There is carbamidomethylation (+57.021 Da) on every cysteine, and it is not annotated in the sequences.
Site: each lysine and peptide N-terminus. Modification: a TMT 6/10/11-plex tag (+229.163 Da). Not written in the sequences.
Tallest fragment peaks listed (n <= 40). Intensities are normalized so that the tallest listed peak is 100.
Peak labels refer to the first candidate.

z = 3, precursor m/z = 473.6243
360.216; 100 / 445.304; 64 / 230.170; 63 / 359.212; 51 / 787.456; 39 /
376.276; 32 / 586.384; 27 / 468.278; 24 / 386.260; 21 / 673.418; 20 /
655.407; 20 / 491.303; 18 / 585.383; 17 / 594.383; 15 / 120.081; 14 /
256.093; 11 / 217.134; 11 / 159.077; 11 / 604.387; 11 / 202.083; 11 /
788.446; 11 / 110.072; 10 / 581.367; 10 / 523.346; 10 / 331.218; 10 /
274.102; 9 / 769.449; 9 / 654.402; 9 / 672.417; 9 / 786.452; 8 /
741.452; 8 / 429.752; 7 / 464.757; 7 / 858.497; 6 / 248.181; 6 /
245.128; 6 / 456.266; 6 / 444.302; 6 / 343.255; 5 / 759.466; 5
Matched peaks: y1 376.276, y2 523.346, y3 594.383, y4 741.452, b1 331.218, b2 468.278, b3 581.367, H immonium 110.072, F immonium 120.081, intact tag 230.170
Top hit: THIPFAFK (very high)
Formula: C64[13C]8H109N13[15N]2O14
Theoretical neutral mass: 1417.8488 Da
Precursor mass error: +1.6 ppm
Intensity explained: 27%
Backbone bonds with an ion: 7 of 7
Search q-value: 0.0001
Source protein: Apolipoprotein B-100 (Apob, Q7TMA5)
Residues the ladder does not order: none

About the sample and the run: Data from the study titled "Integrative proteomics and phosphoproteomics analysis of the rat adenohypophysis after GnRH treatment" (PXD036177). The sample derives from Rattus norvegicus. Conditions of this sample: material: adenohypophysis; multiplexed conditions: negative control and GnRH (gonadorelin) treated. The digestion used trypsin. Fragmentation: HCD; instrument: Q Exactive HF.